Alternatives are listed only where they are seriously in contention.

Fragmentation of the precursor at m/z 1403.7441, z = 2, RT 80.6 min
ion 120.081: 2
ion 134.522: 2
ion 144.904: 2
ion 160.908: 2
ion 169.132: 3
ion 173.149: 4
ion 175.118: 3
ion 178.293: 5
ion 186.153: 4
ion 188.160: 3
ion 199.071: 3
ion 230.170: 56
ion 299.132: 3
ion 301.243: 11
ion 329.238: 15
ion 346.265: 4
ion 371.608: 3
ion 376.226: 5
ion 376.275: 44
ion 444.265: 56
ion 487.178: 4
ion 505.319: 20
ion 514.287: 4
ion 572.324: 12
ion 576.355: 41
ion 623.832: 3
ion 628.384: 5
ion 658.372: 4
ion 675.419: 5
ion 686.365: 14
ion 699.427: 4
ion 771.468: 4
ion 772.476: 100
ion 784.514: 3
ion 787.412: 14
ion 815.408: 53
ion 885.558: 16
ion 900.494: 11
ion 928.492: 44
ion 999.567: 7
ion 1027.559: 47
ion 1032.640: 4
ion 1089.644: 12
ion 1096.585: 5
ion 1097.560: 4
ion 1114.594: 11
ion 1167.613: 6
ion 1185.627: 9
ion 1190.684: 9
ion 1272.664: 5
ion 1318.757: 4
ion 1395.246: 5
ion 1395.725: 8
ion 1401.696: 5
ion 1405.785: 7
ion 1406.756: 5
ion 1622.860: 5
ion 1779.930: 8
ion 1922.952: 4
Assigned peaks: imm(F) (120.081), intact tag (230.170), a1 (301.243), b1 (329.238), y1 (376.275), b2 (444.265), internal DQNE (487.178), y2 (505.319), b3 (572.324), y3 (576.355), a4 (658.372), y4 (675.419), b4 (686.365), y5 (772.476), a5 (787.412), b5 (815.408), y6 (885.558), a6 (900.494), b6 (928.492), a7 (999.567), b7 (1027.559), y8 (1089.644), b8-H2O (1096.585), b8-NH3 (1097.560), b8 (1114.594), b9-H2O (1167.613), b9 (1185.627), b10 (1272.664), y10 (1318.757), b11 (1401.696), y11 (1405.785), y15 (1779.930)
Putative peptide: (+229.16)-VDQNELVSASESQTGFLPVAEK(+229.16)
Confidence: very high
Modified residues: a TMT 6/10/11-plex tag on the N-terminus and a TMT 6/10/11-plex tag on K22
Calculated monoisotopic mass: 2805.4802 Da
Precursor error: -2.3 ppm
Share of listed intensity explained: 86%
Bond coverage: 19 of 21
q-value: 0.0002
Source protein: High affinity cationic amino acid transporter 1 (Slc7a1, Q09143)
Location: 446-467
Species: Mus musculus

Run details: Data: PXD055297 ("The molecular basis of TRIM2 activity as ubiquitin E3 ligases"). Organisms in this study: Homo sapiens and Mus musculus. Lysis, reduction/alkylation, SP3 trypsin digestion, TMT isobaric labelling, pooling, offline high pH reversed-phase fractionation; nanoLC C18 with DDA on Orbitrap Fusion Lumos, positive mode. The sample: method: TMT isobaric labelling, high pH reversed-phase fractionation, nanoLC-MS/MS DDA; fraction: fraction 10. Peptides were produced with trypsin as the protease. Method used for fragmentation: HCD.